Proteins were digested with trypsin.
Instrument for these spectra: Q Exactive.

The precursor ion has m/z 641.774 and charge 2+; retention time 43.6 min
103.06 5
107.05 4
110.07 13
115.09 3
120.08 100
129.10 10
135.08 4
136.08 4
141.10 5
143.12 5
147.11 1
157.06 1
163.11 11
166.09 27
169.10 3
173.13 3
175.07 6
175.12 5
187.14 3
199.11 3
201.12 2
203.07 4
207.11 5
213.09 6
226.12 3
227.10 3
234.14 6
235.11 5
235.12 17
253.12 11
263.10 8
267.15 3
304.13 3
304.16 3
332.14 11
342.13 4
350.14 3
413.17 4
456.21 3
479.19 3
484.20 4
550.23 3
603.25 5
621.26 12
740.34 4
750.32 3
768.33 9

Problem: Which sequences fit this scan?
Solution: HPDEAAFFDSF - 0.99

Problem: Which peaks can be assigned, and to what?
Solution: H immonium = 110.07 | F immonium = 120.08 | y1 = 166.09 | int. DS-28 = 175.07 | int. DS = 203.07 | int. PD = 213.09 | y2-18 = 235.11 | b2 = 235.12 | y2 = 253.12 | int. FD = 263.10 | b3-18 = 332.14 | int. PDE = 342.13 | y3-18 = 350.14 | int. PDEA = 413.17 | b4 = 479.19 | int. PDEAA = 484.20 | b5 = 550.23 | b6-18 = 603.25 | b6 = 621.26 | a7 = 740.34 | b7-18 = 750.32 | b7 = 768.33